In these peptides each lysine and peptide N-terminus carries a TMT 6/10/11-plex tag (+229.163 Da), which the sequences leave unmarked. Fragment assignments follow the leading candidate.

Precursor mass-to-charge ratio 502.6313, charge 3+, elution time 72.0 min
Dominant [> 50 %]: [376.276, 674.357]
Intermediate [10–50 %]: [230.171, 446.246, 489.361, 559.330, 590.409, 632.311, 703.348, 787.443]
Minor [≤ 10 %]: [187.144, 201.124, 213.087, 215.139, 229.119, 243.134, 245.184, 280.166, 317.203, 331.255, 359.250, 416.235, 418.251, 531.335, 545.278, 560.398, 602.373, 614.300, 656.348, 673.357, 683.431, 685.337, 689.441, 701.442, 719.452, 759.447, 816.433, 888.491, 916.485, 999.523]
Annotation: y1 = 376.28, y2 = 489.36, y2²⁺ = 245.18, y3 = 590.41, y4 = 719.45, b1 = 317.20, b2 = 446.25, b3 = 559.33, b4 = 674.36, b5 = 787.44, b6 = 916.49, y1-NH3 = 359.25, y4-H2O = 701.44, b4-H2O = 656.35, b7-H2O = 999.52, a2 = 418.25, a3 = 531.34, a5 = 759.45, a6 = 888.49, internal TI-CO = 187.14, internal ID-CO = 201.12, internal TI = 215.14, internal ID = 229.12, internal EI = 243.13, tag ion = 230.17
Proposed peptide: SEIDLETIK (99%)
Modifications: only the fixed ones; Monoisotopic mass: 1504.8754 Da; Mass error: -2.2 ppm; Matched intensity: 84%; Cleavages seen: 8 of 8; Precursor neutral mass: 1504.872 Da; Stretches of unproven order: none

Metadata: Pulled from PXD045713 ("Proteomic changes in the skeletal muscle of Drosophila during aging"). The biological material was derived from Drosophila melanogaster. Conditions of this sample: run type: fraction series; strain: w1118; material: thorax (skeletal muscle), male; mixed conditions: age 1 week and 8 weeks; fraction: 9. The protease used was trypsin. Mass spectrometer: Orbitrap Fusion. Fragmentation method: HCD.